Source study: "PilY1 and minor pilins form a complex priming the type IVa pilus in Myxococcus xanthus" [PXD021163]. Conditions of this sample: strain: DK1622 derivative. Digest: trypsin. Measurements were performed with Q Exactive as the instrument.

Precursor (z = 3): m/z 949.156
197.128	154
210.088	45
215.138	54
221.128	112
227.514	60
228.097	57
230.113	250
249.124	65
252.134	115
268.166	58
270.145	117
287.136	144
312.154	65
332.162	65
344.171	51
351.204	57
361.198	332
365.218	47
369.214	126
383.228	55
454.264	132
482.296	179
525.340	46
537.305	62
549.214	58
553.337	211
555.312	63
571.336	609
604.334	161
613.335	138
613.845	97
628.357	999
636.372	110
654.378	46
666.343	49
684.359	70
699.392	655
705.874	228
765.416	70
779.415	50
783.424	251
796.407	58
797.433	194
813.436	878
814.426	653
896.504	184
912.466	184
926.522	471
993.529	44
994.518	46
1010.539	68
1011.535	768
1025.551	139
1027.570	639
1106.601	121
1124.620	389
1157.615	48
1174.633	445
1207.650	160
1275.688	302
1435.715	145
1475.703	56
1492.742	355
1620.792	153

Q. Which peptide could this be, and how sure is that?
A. VPATLATELDITQGC(+57.02)TFTLNAGPIWR, confident, 98%

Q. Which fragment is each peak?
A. 361.198 (y2 +WR); 571.336 (y4 +PI); 628.357 (y5 +G); 699.392 (y6 +A); 813.436 (y7 +N); 926.522 (y8 +L); 1027.570 (y9 +T); 1174.633 (y10 +F); 1275.688 (y11 +T); 1435.715 (y12 +C(+57.02)); 1492.742 (y13 +G); 1620.792 (y14 +Q); 197.128 (b2 +VP); 268.166 (b3 +A); 369.214 (b4 +T); 482.296 (b5 +L); 553.337 (b6 +A); 654.378 (b7 +T); 783.424 (b8 +E); 896.504 (b9 +L); 1011.535 (b10 +D); 1124.620 (b11 +I); 344.171 (y2-NH3); 796.407 (y7-NH3); 1010.539 (y9-NH3); 1157.615 (y10-NH3); 1475.703 (y13-NH3); 351.204 (b4-H2O); 636.372 (b7-H2O); 765.416 (b8-H2O); 993.529 (b10-H2O); 1106.601 (b11-H2O); 1207.650 (b12-H2O); 525.340 (a6); 215.138 (int TL); 221.128 (int TF-CO); 230.113 (int TQ); 249.124 (int TF); 252.134 (int PAT-H2O); 270.145 (int PAT); 287.136 (int TQG); 383.228 (int PATL); 454.264 (int PATLA); 555.312 (int PATLAT)

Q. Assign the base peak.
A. You are looking at y5 at m/z 628.357, which corresponds to the last 5 residues (GPIWR), charge 1+.

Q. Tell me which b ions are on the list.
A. b2, b3, b4, b5, b6, b7, b8, b9, b10 and b11.

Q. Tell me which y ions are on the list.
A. y2, y4, y5, y6, y7, y8, y9, y10, y11, y12, y13 and y14.